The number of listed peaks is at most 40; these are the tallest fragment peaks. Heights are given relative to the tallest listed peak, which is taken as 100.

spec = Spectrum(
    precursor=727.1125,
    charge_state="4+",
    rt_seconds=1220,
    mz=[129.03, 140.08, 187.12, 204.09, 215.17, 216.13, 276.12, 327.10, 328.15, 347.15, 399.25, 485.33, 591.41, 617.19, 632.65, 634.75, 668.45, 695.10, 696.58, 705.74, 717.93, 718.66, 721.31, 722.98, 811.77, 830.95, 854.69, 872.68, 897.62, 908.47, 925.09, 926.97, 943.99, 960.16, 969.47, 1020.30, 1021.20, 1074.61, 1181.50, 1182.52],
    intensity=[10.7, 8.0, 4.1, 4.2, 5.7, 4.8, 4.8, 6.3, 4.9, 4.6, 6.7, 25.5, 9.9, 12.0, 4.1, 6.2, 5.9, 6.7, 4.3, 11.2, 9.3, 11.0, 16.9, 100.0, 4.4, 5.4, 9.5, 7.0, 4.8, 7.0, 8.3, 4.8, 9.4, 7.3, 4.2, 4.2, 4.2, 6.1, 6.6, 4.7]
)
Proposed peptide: QSQAQSKPTTPEKAELPN(+0.98)GDHAQSGLGK - 90%
PTMs: deamidation on N18; Molecular formula: C121H197N37O46; Calculated mass: 2904.4213 Da; Cleavages seen: 8 of 27; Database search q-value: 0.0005; Organism: Mus musculus; Observed mass: 2904.421 Da; Order not shown by the fragments: Q1-S2, Q3-K7, P8-T10, P11-E12, K13-L16, P17-N18, G19-D20, H21-L26, G27-K28
Fragment matches:
y1-H2O	129.03
y2-NH3	187.12
y2	204.09
b3-NH3	327.10
y8++	399.25
y10++	485.33
y12++	591.41
y18+++	617.19
precursor-H2O++++	722.98
y16++	811.77
y26+++	897.62
y18++	925.09
b18-H2O++	960.16
y10	969.47
y21++	1074.61
y12	1181.50
y12 M+1	1182.52

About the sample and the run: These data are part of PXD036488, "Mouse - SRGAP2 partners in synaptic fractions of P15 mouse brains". The specimen is from Mus musculus. Sample details: strain: Swiss; material: brain synaptic membrane fraction; time: postnatal day 15; extract: co-immunoprecipitation, on-bead tryptic digest. enzyme=trypsin. MS2 spectra: HCD, acquired on Orbitrap Fusion. Fragments were measured at unit resolution, so match them within 0.5 m/z.